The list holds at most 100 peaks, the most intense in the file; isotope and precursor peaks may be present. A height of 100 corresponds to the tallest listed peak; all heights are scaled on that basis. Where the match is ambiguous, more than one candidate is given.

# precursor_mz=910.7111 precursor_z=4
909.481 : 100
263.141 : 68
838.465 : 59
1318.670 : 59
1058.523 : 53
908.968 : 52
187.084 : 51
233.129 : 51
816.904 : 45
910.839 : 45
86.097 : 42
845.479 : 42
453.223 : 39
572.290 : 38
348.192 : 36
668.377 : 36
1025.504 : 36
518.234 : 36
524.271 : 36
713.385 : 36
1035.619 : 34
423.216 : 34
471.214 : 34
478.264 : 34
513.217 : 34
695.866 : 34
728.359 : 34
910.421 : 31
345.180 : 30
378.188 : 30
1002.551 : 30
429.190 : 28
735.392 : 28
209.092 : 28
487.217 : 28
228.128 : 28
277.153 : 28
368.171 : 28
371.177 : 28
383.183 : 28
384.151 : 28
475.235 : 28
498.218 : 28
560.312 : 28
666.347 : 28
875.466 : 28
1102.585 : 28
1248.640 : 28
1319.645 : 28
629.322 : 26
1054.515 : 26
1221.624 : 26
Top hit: [Gln->pyro-Glu]-QTPLTC[Carbamidomethyl]SGHTRPVVDLAFSGITPYGYFLISAC[Carbamidomethyl]K [0.90]
Mods: cyclisation to pyroglutamate on the N-terminus, carbamidomethylation on C6 and carbamidomethylation on C32
Calculated monoisotopic mass: 3638.7902 Da
Error: +6.9 ppm
Matched intensity: 27%
Cleavages seen: 11 of 32
Species: Homo sapiens
Measured neutral mass: 3638.815 Da
Stretches of unproven order: Q1-L4, C6-P12, V13-D15, L16-A17, F18-G20, I21-T22, G25-Y26, F27-S30, A31-K33
Fragment matches: [(86.097, "Imm-L/I"), (378.188, "y3"), (423.216, "b4"), (524.271, "b5"), (816.904, "b15++"), (838.465, "y7"), (908.968, "b17++"), (1054.515, "b20++"), (1058.523, "y9"), (1102.585, "y20-H2O++"), (1221.624, "y10"), (1318.670, "y11"), (1319.645, "b12")]

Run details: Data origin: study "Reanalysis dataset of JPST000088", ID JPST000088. Organism: Homo sapiens. Proteolytic enzyme: trypsin. What were the spectra measured on? TripleTOF 5600.